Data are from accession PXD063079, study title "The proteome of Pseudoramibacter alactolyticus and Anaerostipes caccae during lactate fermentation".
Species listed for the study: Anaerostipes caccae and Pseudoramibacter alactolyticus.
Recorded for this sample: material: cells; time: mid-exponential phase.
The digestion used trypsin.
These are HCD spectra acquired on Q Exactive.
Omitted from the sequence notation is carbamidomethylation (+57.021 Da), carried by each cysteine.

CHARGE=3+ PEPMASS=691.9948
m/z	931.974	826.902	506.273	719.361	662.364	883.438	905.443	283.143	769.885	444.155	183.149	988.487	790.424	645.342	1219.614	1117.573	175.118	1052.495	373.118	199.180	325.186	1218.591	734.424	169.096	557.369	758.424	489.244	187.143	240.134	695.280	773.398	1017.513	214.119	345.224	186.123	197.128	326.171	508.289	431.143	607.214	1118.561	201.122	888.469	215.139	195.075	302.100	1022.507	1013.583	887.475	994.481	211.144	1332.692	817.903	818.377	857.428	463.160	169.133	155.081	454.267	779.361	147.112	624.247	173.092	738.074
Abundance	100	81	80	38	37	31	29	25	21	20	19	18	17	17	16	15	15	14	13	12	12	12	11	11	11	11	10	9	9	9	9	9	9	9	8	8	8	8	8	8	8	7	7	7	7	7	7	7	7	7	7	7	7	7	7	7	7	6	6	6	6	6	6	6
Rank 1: QM(ox)NAYALTLM(ox)DQGVPFSR [0.90]
Modified residues: oxidation on M2 and oxidation on M10
Calculated monoisotopic mass: 2072.9659 Da
Precursor mass error: -1.6 ppm
Cleavages seen: 8 of 17
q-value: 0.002
Measured neutral mass: 2072.963 Da
Order not shown by the fragments: Q1-Y5, L7-L9, G13-V14, P15-S17
Explained peaks:
y1 175.118
y4 506.273
y6 662.364
y7 790.424
y8 905.443
y9 1052.495
b5 624.247
b6 695.280
b9 1022.507
y4-NH3 489.244
y6-NH3 645.342
y7-NH3 773.398
y9-CH4SO 988.487
b3-NH3 373.118
b4-NH3 444.155
b5-NH3 607.214